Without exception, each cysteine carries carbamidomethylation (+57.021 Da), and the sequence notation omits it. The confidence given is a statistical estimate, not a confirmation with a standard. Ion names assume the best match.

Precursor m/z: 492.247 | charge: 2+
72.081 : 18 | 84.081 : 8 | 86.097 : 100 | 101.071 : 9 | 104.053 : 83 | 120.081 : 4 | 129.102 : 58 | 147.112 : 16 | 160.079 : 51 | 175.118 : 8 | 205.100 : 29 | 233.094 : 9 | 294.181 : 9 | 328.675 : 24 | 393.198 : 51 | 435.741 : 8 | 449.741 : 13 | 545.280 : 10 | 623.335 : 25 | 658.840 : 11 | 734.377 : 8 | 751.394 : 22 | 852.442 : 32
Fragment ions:
y1+ +K: 147.112
y2+ +F: 294.181
y5+ +SEL: 623.335
y6+ +Q: 751.394
y7+ +T: 852.442
b2+ +MT: 233.094
y1-H2O+: 129.102
a2+: 205.100
imm K-NH3: 84.081
imm L/I: 86.097
imm Q: 101.071
imm M: 104.053
imm F: 120.081
Proposed peptide: MTQSELFK - almost certain, 99%
Elemental formula: C43H70N10O14S; Theoretical neutral mass: 982.4794 Da; Backbone bonds with an ion: 5 of 7; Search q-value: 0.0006; Protein: NADH-dependent flavin oxidoreductase, Oye family (PP_2486, Q88K07); Protein positions: 1-8; Protein's organism: Pseudomonas putida; Measured neutral mass: 982.479 Da; Residues the ladder does not order: S4-L6

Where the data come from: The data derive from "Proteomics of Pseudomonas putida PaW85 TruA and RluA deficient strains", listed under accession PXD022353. This sample is of Pseudomonas putida KT2440 origin. Conditions of this sample: strain: PaW85 (KT2440 isogenic); material: whole cells; genotype: truA deletion; medium: M9 glucose + casamino acids; time: mid-log phase. Digestion protease: trypsin. Spectra from LTQ Orbitrap XL.